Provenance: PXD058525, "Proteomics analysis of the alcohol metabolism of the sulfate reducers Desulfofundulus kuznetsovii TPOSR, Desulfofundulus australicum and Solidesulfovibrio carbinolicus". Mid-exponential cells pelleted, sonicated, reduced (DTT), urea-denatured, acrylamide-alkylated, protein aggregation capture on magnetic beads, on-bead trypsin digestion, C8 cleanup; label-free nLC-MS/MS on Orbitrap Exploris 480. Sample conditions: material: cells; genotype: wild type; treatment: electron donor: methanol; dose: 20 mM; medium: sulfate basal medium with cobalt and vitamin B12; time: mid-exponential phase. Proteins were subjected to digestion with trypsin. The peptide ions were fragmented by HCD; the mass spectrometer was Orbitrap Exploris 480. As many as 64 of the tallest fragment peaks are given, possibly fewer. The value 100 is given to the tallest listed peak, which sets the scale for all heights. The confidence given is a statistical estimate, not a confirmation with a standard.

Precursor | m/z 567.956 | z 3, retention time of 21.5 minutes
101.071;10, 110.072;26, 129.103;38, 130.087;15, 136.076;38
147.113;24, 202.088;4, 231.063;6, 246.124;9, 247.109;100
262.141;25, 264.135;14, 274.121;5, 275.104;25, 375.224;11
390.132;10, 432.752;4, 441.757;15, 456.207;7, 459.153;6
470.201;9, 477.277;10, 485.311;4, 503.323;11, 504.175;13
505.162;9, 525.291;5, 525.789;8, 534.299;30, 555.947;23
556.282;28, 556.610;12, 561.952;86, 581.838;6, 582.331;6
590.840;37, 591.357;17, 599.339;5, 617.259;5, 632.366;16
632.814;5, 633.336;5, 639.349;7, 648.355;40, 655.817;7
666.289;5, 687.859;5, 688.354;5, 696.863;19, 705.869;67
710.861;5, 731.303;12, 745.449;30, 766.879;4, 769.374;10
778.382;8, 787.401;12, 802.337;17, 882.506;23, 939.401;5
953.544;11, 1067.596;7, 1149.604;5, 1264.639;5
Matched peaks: 147.113 [y1], 262.141 [y2], 375.224 [y3], 503.323 [y4], 632.366 [y5], 745.449 [y6], 882.506 [y7], 441.757 [y7^2], 953.544 [y8], 477.277 [y8^2], 1067.596 [y9], 534.299 [y9^2], 590.840 [y10^2], 648.355 [y11^2], 705.869 [y12^2], 787.401 [y13^2], 778.382 [b13^2], 129.103 [y1-18], 130.087 [y1-17], 485.311 [y4-18], 432.752 [y7-18^2], 525.291 [y9-18^2], 525.789 [y9-17^2], 581.838 [y10-18^2], 582.331 [y10-17^2], 639.349 [y11-18^2], 696.863 [y12-18^2], 274.121 [b2-18], 275.104 [b2-17], 390.132 [b3-17], 504.175 [b4-18], 505.162 [b4-17], 617.259 [b5-18], 731.303 [b6-18], 802.337 [b7-18], 939.401 [b8-18], 470.201 [b8-18^2], 769.374 [b13-18^2], 101.071 [a1], 264.135 [a2], 561.952 [p-18^3], 231.063 [internal-DD], 110.072 [imm H], 136.076 [imm Y]
Possible sequences:
1. QYDDLNAHLEKLDK, near certain
Mods: none | Calculated mass: 1700.8370 Da | Source protein: 3-octaprenyl-4-hydroxybenzoate carboxy-lyase (C3Y92_05150, A0A4P6HHQ7) | Observed mass: 1700.846 Da | Order not fixed by the main ion series: none